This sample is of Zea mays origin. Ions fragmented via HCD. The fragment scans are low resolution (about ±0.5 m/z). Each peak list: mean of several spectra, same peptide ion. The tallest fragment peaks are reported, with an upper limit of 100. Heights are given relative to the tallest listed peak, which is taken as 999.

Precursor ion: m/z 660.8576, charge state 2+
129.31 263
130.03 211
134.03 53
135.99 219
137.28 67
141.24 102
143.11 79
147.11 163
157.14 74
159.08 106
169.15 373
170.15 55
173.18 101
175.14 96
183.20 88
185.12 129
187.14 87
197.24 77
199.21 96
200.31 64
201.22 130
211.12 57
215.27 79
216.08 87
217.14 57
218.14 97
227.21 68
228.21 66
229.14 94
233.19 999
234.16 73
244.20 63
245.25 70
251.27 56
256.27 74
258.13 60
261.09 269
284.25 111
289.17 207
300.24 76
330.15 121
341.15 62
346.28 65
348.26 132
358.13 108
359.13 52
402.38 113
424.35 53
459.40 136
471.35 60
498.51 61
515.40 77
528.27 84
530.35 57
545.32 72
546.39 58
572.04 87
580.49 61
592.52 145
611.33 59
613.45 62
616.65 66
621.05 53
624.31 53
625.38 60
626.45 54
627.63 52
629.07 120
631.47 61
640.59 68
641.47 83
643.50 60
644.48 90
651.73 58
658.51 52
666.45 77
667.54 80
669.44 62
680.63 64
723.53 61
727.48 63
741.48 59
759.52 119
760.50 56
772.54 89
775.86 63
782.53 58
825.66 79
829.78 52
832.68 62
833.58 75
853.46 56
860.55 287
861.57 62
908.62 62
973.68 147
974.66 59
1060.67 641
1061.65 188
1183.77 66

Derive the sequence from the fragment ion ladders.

Given a precursor m/z of 660.8576 and a charge of 2+, the neutral mass equals 1319.701 Da.

y series from the C-terminal end, starting value H2O + H+ (19.018):
y1 147.11: +128.09 = K/Q
y2 218.14: +71.03 = A
y3 289.17: +71.03 = A
y4 402.38: +113.21 = L/I
y5 515.40: +113.02 = L/I
y6 644.48: +129.08 = E
y7 759.52: +115.04 = D
y8 860.55: +101.03 = T
y9 973.68: +113.13 = L/I
y10 1060.67: +86.99 = S
Remainder from the last y ion to MH+: 260.04 = a gap, perhaps E + M, or F + L/I, or L/I + M(+15.99), or P + Y

Starting from a proton (1.007), the b series reads from the N-terminus:
b2 261.09: +260.08 = a gap, perhaps E + M, or F + L/I, or L/I + M(+15.99), or P + Y
b3 348.26: +87.17 = S

Putting the steps together: [260.08]SLTDELLAA(K/Q). This is not a full sequence. L stands for leucine or isoleucine, which have the same mass.

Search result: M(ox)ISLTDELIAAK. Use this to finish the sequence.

260.08 = M(ox)I (calculated 260.119)
The peptide's calculated mass is 1319.701 Da.

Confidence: very high
Assignments:
- 147.11: y_1
- 201.22: y_2-NH3
- 218.14: y_2
- 233.19: a_2
- 261.09: b_2
- 289.17: y_3
- 330.15: b_3-H2O
- 348.26: b_3
- 402.38: y_4
- 515.40: y_5
- 644.48: y_6
- 741.48: y_7-H2O
- 759.52: y_7
- 760.50: y_7+i
- 860.55: y_8
- 861.57: y_8+i
- 973.68: y_9
- 974.66: y_9+i
- 1060.67: y_10
- 1061.65: y_10+i